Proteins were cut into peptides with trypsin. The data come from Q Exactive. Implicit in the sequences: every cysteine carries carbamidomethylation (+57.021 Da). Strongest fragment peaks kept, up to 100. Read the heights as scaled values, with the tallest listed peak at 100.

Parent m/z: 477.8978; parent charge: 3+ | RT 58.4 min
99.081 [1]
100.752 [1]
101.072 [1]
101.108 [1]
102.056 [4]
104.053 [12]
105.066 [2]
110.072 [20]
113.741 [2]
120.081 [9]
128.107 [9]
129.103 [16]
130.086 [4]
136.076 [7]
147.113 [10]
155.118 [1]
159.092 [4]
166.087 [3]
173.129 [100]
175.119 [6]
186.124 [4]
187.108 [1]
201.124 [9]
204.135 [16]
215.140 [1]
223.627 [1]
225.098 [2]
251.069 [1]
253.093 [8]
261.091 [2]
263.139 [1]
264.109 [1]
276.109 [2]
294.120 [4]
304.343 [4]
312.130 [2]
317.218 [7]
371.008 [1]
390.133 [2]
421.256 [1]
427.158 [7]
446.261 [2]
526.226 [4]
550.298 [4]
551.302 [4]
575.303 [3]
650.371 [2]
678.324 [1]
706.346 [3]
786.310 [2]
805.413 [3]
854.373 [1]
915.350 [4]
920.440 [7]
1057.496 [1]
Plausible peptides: {"SISSHDVMEELGK": 0.99}
PTMs: none; Cleavages seen: 10 of 12; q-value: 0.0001; Observed mass: 1430.672 Da; Order not fixed by the main ion series: S1-I2
Peak labels: 147.113 = y1, 204.135 = y2, 317.218 = y3, 446.261 = y4, 575.303 = y5, 706.346 = y6, 805.413 = y7, 920.440 = y8, 1057.496 = y9, 201.124 = b2, 129.103 = y1-H2O, 130.086 = y1-NH3, 186.124 = y2-H2O, 187.108 = y2-NH3, 173.129 = a2, 225.098 = int(SH), 253.093 = int(HD), 261.091 = int(ME), 294.120 = int(SSH-H2O), 312.130 = int(SSH), 390.133 = int(MEE), 427.158 = int(SSHD), 101.108 = imm. K, 102.056 = imm. E, 104.053 = imm. M, 110.072 = imm. H